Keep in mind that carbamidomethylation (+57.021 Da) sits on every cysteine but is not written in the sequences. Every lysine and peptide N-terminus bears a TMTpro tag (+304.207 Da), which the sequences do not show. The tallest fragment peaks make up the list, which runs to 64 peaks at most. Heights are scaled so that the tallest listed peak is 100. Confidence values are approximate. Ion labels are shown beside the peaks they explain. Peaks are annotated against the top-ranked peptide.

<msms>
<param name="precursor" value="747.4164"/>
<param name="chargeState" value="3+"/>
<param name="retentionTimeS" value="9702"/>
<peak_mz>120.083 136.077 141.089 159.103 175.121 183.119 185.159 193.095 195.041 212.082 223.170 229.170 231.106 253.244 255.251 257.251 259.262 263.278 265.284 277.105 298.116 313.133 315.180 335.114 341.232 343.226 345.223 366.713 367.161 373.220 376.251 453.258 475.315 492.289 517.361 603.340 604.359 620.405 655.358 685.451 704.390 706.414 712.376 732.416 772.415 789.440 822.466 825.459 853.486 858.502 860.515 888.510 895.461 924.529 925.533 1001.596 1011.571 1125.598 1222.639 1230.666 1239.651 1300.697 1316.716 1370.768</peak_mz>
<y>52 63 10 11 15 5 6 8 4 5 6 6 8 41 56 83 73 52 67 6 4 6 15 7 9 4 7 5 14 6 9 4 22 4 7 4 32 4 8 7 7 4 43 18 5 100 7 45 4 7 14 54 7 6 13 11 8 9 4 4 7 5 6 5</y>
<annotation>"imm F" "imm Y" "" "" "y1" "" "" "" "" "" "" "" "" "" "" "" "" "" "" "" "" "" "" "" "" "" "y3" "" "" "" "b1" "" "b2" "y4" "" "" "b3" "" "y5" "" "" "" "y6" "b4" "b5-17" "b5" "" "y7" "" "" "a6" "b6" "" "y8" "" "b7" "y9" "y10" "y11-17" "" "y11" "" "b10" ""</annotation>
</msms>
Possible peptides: {"AVEQGVINNSVLGYFIGR": "99%"}
Calculated monoisotopic mass: 2239.2286 Da
Mass error: -0.5 ppm
Bond coverage: 16 of 17
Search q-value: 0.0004
Measured neutral mass: 2239.227 Da
Peptide ends: one end was not made by the enzyme

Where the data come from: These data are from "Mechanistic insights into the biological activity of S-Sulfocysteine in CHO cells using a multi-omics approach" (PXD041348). The sample derives from Cricetulus griseus. The protein sample was treated with trypsin for digestion. Recorded on timsTOF Pro.